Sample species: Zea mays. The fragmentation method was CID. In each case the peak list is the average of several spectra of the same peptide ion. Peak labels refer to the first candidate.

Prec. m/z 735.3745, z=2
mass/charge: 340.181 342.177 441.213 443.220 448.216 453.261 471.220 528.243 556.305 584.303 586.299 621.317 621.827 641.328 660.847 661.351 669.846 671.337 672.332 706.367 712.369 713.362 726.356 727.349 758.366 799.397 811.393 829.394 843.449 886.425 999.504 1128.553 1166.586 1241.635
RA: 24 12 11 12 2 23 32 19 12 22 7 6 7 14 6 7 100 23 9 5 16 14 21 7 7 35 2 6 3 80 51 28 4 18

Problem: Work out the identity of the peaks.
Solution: {"int. PLE": 340.18, "b(3)": 342.18, "y(3)": 441.21, "a(4)": 443.22, "int. PLEL": 453.26, "b(4)": 471.22, "y(4)": 528.24, "a(5)": 556.31, "b(5)": 584.30, "y(11)++": 621.32, "y(11)++ isotope": 621.83, "y(5)": 641.33, "y(12)-H2O++": 660.85, "y(12)-H2O++ isotope": 661.35, "y(12)++": 669.85, "b(6)": 671.34, "b(6) isotope": 672.33, "y(6)": 712.37, "y(6) isotope": 713.36, "prec-H2O++": 726.36, "b(7)": 758.37, "y(7)": 799.40, "b(8)-H2O": 811.39, "b(8)": 829.39, "y(8)": 886.43, "y(9)": 999.50, "y(10)": 1128.55, "b(11)": 1166.59, "y(11)": 1241.64}

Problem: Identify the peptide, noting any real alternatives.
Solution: MPLELSSALSHER - 99%